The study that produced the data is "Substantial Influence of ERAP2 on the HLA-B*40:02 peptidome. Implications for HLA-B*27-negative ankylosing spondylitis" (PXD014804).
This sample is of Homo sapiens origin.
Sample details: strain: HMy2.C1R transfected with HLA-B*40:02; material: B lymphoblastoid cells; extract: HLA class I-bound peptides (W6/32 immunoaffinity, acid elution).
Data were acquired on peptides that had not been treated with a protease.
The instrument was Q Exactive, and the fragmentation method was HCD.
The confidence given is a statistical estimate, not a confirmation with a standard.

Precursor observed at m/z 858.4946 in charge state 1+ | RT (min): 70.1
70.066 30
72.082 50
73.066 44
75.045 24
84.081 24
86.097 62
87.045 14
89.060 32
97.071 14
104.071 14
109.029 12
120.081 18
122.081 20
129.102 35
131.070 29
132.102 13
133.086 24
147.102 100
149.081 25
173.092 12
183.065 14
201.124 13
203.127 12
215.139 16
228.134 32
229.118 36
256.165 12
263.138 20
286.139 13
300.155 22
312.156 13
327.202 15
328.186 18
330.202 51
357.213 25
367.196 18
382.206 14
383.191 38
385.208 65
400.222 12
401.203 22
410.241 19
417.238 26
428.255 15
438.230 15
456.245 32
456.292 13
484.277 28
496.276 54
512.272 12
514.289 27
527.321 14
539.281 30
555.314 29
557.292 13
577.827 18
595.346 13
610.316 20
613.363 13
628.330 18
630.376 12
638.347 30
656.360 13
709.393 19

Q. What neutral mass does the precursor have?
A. Multiplying (m/z − 1.00728) by 1 gives a neutral mass of 857.487 Da.

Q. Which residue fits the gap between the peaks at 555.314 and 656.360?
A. Subtraction gives 101.046, which matches the residue mass of threonine (T) (101.048).

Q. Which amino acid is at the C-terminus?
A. L/I (leucine or isoleucine).

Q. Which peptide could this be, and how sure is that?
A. VEVGVATAL 98%

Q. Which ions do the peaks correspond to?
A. Imm-V = 72.082; Imm-L/I = 86.097; y1 = 132.102; a2 = 201.124; int. GVA = 228.134; b2 = 229.118; int. VGV = 256.165; int. EVG = 286.139; int. VGVA = 327.202; b3 = 328.186; y4-18 = 357.213; b4-18 = 367.196; b4 = 385.208; b5 = 484.277; a6 = 527.321; b6 = 555.314; y7 = 630.376; b7-18 = 638.347; b7 = 656.360; b8-18 = 709.393

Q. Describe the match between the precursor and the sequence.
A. Theoretical m/z 858.4931; mass error +1.7 ppm.